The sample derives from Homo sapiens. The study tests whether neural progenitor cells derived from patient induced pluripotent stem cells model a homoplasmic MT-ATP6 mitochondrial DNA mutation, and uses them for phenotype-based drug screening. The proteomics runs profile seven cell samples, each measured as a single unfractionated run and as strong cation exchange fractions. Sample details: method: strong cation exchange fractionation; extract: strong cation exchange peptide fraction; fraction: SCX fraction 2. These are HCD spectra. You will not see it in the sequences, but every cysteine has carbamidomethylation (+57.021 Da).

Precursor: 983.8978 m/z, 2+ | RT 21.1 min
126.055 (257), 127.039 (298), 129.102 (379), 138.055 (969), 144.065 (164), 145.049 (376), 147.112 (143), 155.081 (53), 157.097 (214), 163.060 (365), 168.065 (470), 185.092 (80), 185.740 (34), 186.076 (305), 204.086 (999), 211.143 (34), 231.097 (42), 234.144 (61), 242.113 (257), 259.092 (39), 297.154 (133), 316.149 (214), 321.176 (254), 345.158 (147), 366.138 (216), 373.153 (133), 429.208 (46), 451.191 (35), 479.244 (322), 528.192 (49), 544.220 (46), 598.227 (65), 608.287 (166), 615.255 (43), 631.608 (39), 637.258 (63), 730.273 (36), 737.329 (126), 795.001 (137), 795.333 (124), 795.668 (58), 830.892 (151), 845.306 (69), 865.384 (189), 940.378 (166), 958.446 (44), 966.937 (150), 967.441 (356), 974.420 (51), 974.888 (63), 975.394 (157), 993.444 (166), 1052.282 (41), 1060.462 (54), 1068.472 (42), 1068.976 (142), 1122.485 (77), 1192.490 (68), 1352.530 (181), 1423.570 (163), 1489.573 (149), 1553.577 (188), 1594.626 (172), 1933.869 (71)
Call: SPGMGNADDEQQEEGTSSK (prob. 99%)
Modifications: none
Theoretical neutral mass: 1965.7858 Da
Matched intensity: 36%
Neutral mass: 1965.781 Da
Residues the ladder does not order: G5-N6, G15-T16
Peaks accounted for: y1 (147.11); y2 (234.14); y3 (321.18); y5 (479.24); y6 (608.29); y7 (737.33); y8 (865.38); y9 (993.44); y10 (1122.49); y12 (1352.53); y13 (1423.57); y15 (1594.63); y18^2+ (940.38); b2 (185.09); b3 (242.11); b4 (373.15); b6 (544.22); b7 (615.26); b8 (730.27); b9 (845.31); y1-H2O (129.10); b7-NH3 (598.23); a2 (157.10); a4 (345.16); precursor-H2O^2+ (974.89); precursor-NH3^2+ (975.39)